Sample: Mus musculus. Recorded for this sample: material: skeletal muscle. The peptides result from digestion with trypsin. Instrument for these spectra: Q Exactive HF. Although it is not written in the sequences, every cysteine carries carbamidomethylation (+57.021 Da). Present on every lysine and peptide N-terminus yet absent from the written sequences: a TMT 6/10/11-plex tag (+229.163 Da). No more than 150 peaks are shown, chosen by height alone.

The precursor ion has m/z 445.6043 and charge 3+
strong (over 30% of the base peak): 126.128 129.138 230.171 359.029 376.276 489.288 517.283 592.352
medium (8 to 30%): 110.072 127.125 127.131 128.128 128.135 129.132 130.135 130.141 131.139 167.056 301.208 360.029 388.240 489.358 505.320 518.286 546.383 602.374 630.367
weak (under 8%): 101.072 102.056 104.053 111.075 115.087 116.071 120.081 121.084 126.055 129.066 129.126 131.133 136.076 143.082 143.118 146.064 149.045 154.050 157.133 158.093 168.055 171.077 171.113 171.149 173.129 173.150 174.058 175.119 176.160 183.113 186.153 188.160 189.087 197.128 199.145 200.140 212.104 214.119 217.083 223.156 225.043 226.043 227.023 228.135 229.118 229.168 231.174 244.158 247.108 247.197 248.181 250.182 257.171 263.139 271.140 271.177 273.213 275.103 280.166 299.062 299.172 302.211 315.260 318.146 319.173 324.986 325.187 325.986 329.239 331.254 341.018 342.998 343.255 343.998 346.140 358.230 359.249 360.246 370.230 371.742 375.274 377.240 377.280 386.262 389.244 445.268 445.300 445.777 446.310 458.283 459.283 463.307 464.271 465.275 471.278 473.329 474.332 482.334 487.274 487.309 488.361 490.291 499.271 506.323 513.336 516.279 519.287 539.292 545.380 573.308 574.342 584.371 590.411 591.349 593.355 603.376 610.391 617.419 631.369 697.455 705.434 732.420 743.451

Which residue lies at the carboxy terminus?
K = lysine.

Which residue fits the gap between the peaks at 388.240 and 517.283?
Spacing 129.043 -> glutamate (E), residue mass 129.043.

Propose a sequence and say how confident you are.
ASEIISEK, probability 99%

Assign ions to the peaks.
- imm. E, 102.056
- reporter, 126.128
- reporter, 127.125
- reporter, 127.131
- reporter, 128.128
- reporter, 128.135
- reporter, 129.126
- reporter, 129.132
- reporter, 129.138
- reporter, 130.135
- reporter, 130.141
- reporter, 131.133
- reporter, 131.139
- int(SE-CO), 189.087
- int(SE), 217.083
- cleaved tag, 230.171
- cleaved tag isotope, 231.174
- y2-H2O(2+), 244.158
- a1, 273.213
- b1, 301.208
- b1 isotope, 302.211
- y1-NH3, 359.249
- a2, 360.246
- b2-H2O, 370.230
- y1, 376.276
- y1 isotope, 377.280
- b2, 388.240
- b2 isotope, 389.244
- y2-H2O, 487.309
- a3, 489.288
- a3 isotope, 490.291
- b3-H2O, 499.271
- y2, 505.320
- y2 isotope, 506.323
- b3, 517.283
- b3 isotope, 518.286
- b3 2nd isotope, 519.287
- y3-H2O, 574.342
- y3, 592.352
- y3 isotope, 593.355
- a4, 602.374
- a4 isotope, 603.376
- b4, 630.367
- b4 isotope, 631.369
- y4, 705.434
- b5, 743.451

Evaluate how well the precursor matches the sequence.
Since the calculated m/z is 445.6026, the error works out to +3.9 ppm.

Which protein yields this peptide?
Nebulin (Neb, A0A571BF58), residues 2433 to 2440.

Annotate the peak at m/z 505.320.
m/z 505.320: y2, the last 2 residues (EK), charge 1+.

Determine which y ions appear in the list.
y1, y2, y3 and y4.